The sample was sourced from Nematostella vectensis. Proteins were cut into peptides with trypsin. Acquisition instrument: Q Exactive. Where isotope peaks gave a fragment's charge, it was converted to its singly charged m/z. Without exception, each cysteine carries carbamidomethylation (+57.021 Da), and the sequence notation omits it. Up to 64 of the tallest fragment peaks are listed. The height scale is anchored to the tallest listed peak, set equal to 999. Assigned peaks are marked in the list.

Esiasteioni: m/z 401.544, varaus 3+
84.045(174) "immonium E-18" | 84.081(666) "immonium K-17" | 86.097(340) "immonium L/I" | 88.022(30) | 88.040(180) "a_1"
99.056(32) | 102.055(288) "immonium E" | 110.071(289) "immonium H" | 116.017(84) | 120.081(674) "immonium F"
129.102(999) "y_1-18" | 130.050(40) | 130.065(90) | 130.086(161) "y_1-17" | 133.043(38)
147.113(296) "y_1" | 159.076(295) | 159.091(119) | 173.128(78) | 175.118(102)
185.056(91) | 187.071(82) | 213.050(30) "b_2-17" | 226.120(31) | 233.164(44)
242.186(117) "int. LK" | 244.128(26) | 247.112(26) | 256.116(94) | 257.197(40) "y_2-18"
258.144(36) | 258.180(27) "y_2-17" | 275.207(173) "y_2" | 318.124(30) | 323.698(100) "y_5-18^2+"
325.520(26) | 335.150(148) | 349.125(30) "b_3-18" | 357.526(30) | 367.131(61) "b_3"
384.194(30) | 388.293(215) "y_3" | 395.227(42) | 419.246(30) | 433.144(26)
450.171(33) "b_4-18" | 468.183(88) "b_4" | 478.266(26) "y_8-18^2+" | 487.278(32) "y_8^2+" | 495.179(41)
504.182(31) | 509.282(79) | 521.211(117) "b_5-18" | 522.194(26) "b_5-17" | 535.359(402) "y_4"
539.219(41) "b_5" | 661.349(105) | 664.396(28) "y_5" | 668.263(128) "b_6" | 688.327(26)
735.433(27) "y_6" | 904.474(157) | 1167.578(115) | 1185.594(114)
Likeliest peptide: DNHTAEFLKK
Confidence: secure
Elemental formula: C53H83N15O17 | Intensity explained: 71% | Bond coverage: 8 of 9 | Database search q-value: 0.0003 | Taxon: Nematostella vectensis